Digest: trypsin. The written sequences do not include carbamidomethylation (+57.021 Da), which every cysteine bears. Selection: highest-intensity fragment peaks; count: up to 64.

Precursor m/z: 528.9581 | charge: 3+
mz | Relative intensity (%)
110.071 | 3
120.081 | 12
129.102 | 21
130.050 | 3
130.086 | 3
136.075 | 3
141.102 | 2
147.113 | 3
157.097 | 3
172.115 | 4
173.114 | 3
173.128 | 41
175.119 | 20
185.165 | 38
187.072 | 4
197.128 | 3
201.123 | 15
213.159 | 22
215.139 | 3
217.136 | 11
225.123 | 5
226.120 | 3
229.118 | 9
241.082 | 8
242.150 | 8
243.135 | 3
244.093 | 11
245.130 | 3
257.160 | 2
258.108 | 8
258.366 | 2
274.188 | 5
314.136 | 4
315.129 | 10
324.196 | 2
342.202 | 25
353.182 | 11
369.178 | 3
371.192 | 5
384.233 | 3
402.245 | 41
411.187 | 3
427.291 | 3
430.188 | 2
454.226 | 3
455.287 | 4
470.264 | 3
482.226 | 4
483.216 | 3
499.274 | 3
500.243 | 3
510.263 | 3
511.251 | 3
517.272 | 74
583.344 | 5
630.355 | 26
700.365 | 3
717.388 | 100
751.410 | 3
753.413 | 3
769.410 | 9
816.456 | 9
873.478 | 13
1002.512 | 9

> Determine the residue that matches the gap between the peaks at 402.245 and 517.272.
The spacing of 115.027 matches aspartate (D), whose residue mass is 115.027.

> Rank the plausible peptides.
LVELQEGVSLDQVR - 99%

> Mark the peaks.
129.10 GV-28 internal, 157.10 GV internal, 173.13 SL-28 internal, 175.12 y1, 185.17 a2, 187.07 EG internal, 201.12 SL internal, 213.16 b2, 215.14 EL-28 internal, 225.12 EL-18 internal, 229.12 VE internal, 242.15 LQ internal, 243.14 EL internal, 244.09 DQ internal, 257.16 y2-17, 258.11 QE internal, 274.19 y2, 315.13 QEG internal, 342.20 b3, 353.18 ELQ-18 internal, 371.19 ELQ internal, 384.23 y3-18, 402.25 y3, 427.29 a4, 455.29 b4, 470.26 VELQ internal, 500.24 y4-17, 517.27 y4, 583.34 b5, 630.36 y5, 700.37 y6-17, 717.39 y6, 769.41 b7, 816.46 y7, 873.48 y8, 1002.51 y9